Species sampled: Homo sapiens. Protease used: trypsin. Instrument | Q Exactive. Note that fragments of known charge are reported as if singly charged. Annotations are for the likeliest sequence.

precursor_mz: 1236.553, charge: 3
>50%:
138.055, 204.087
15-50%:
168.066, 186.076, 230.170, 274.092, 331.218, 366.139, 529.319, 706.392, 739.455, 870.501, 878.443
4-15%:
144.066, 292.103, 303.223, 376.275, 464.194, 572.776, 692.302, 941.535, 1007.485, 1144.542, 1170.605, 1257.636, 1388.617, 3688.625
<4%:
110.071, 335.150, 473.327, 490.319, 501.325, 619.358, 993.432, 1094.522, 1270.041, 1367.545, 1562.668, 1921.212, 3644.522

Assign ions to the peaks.
376.28 → y1 +K[TMT6plex]
490.32 → y2 +N
619.36 → y3 +E
706.39 → y4 +S
878.44 → y6 +GD
1007.49 → y7 +E
1144.54 → y8 +H
572.78 → y8 2+
1388.62 → y10 +ED
331.22 → b1 +[TMT6plex]-T
529.32 → b3 +PT
739.46 → b5 +PL
870.50 → b6 +M
941.54 → b7 +A
1170.61 → b9 +ND
1257.64 → b10 +S
303.22 → a1
501.33 → a3
110.07 → immonium H
230.17 → whole tag

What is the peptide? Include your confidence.
  [TMT6plex]-TPTPLMANDSTETSEAGEEEEDHEGDSENK[TMT6plex] [99%]

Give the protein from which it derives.
Synaptic vesicle membrane protein VAT-1 homolog-like (VAT1L, Q9HCJ6), residues 383 to 412.

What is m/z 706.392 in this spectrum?
m/z 706.392 is assigned as y4, that is, the last 4 residues (SENK), charge 1+.